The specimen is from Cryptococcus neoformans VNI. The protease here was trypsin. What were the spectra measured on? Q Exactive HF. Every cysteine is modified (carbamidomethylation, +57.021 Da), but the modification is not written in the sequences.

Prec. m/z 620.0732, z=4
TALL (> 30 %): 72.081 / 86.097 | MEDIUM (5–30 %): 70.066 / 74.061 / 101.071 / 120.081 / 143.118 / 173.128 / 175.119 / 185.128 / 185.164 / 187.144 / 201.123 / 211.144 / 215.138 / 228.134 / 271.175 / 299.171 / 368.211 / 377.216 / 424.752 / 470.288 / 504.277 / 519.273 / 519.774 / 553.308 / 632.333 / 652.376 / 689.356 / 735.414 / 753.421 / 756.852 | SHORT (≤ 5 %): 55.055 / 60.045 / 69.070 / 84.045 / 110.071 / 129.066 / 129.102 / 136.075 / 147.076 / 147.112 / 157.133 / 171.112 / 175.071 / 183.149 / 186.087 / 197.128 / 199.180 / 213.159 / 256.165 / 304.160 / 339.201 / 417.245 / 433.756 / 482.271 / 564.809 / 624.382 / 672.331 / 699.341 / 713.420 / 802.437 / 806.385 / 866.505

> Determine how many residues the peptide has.
Number of residues: 22.

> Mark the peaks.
{"175.119": "y1", "304.160": "y2", "417.245": "y3", "504.277": "y4", "632.333": "y5", "689.356": "y6", "802.437": "y7", "699.341": "y12++", "756.852": "y13++", "806.385": "y14++", "482.271": "b4", "553.308": "b5", "652.376": "b6", "753.421": "b7", "377.216": "b7++", "866.505": "b8", "433.756": "b8++", "672.331": "y6-NH3", "735.414": "b7-H2O", "368.211": "b7-H2O++", "424.752": "b8-H2O++", "624.382": "a6", "143.118": "AV-CO internal", "171.112": "AV internal", "173.128": "VT-CO internal", "183.149": "PL-CO internal", "185.164": "LV-CO internal", "186.087": "GQ internal", "187.144": "TL-CO internal", "197.128": "TL-H2O internal", "201.123": "VT internal", "211.144": "PL internal", "213.159": "LV internal", "215.138": "TL internal", "299.171": "QIG internal", "60.045": "Imm-S", "70.066": "Imm-P", "72.081": "Imm-V", "74.061": "Imm-T", "84.045": "Imm-E-H2O", "86.097": "Imm-L/I", "101.071": "Imm-Q", "110.071": "Imm-H"}

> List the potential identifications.
RPLDAVTLVDNHDTQIGQSLER (very high, 99%)

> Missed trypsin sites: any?
There are none.

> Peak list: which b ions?
b4, b5, b6, b7 and b8.

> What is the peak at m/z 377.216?
m/z 377.216 is labelled b7++, which refers to the first 7 residues (RPLDAVT), charge 2+.